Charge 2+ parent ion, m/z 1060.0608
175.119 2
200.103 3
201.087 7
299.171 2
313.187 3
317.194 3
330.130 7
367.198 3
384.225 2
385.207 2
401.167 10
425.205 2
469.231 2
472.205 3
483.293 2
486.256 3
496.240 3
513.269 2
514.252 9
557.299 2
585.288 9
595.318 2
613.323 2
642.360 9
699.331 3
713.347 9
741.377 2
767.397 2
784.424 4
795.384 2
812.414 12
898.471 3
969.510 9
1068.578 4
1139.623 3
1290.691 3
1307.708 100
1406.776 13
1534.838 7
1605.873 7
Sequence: AEEALAQVPAAVANAAPVEAAR, very strong
PTMs: none
Calculated monoisotopic mass: 2118.1069 Da
Precursor mass error: +0.1 ppm
Share of listed intensity explained: 91%
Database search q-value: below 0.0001
From protein: Thioredoxin domain (Pden_2371, A1B4L7)
Location: 184-205
Observed mass: 2118.107 Da
Stretches of unproven order: A1-E2, P9-A10, P17-E19
Matched peaks: 175.119 -> y1, 317.194 -> y3, 642.360 -> y6, 784.424 -> y8, 898.471 -> y9, 969.510 -> y10, 1068.578 -> y11, 1139.623 -> y12, 1307.708 -> y14, 1406.776 -> y15, 1534.838 -> y16, 1605.873 -> y17, 201.087 -> b2, 330.130 -> b3, 401.167 -> b4, 514.252 -> b5, 585.288 -> b6, 713.347 -> b7, 812.414 -> b8, 1290.691 -> y14-17, 496.240 -> b5-18, 795.384 -> b8-17, 486.256 -> a5, 200.103 -> internal AQ, 299.171 -> internal AQV, 313.187 -> internal LAQ, 384.225 -> internal ALAQ, 385.207 -> internal EALA

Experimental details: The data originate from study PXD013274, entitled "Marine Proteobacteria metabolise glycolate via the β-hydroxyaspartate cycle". Origin (species): Paracoccus denitrificans PD1222. Sample conditions: strain: PD1222; material: cells; time: mid-exponential phase; extract: SDS lysate, tryptic peptides (SP3). Digestion: trypsin. Instrument used: Q Exactive.